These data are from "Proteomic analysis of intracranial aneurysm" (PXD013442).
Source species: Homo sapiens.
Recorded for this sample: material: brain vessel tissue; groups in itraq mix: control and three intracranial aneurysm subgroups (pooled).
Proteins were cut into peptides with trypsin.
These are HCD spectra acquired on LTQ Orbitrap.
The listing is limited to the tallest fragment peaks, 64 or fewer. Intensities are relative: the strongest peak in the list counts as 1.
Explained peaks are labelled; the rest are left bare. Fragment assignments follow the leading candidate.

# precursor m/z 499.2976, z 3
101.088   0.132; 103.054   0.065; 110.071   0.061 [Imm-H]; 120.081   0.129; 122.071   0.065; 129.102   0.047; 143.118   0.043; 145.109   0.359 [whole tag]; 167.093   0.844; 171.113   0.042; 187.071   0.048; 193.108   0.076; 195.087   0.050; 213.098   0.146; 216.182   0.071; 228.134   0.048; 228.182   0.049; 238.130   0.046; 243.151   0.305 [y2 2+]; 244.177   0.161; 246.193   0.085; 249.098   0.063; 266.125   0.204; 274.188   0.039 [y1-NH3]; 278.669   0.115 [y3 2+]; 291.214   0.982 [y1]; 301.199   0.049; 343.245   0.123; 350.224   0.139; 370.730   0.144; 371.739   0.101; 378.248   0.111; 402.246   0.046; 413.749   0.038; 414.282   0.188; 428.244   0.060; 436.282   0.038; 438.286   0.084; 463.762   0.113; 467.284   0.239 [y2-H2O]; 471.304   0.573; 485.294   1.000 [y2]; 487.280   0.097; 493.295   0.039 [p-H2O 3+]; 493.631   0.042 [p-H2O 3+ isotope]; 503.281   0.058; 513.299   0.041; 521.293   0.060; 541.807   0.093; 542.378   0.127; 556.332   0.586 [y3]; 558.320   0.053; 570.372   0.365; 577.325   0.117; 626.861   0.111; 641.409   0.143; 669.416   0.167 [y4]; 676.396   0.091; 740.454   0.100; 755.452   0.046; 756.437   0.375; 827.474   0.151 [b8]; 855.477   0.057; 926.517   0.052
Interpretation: [+144.1021]-ALGSLPSGLAH[+57.0215]K[+144.1021]
Est. probability: 0.35
Alternatives: none of these (prob. 0.65)
Observed mass: 1494.871 Da